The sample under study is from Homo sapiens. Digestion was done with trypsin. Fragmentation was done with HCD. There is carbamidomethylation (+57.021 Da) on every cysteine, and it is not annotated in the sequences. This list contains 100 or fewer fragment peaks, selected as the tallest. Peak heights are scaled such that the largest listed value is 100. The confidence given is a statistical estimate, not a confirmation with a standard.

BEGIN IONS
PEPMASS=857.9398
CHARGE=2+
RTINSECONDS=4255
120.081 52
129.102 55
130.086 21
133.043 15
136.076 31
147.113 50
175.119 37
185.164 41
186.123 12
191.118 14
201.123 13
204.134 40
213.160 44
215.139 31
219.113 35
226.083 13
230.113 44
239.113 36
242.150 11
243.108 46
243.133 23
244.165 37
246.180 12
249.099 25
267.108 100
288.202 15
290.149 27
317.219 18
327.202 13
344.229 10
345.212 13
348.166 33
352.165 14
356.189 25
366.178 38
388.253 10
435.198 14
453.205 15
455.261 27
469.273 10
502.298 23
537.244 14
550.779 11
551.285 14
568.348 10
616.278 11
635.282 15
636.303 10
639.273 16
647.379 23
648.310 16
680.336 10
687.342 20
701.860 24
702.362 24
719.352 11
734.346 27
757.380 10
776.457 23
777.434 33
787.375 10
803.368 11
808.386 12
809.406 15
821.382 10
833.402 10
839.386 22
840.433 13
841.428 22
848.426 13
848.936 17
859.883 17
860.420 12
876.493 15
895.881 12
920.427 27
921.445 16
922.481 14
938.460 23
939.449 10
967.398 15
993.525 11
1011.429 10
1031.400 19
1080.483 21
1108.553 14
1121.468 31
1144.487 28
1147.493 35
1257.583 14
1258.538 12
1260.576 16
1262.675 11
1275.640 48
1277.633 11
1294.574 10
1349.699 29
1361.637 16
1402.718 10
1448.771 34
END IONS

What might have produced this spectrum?
1. HEVSGETVVFQGGALGK [99%]

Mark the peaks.
imm. F	120.081
y1-18	129.102
y1-17	130.086
y1	147.113
y2-18	186.123
y2	204.134
a2	239.113
int GAL	242.150
int QGG	243.108
b2-18	249.099
b2	267.108
y3	317.219
b3-18	348.166
b3	366.178
y4	388.253
b4-18	435.198
b4	453.205
y6	502.298
b6	639.273
y8	777.434
b8-18	821.382
b8	839.386
precursor-18^2	848.936
y9	876.493
b9	938.460
y13	1262.675
y14	1349.699
y15	1448.771

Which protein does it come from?
Proteasome adapter and scaffold protein ECM29 (ECPAS, Q5VYK3), residues 1040 to 1056.

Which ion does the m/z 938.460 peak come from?
It is b9 at m/z 938.460: the first 9 residues (HEVSGETVV), charge 1+.

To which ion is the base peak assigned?
Peak m/z 267.108 -> b2: the first 2 residues (HE), charge 1+.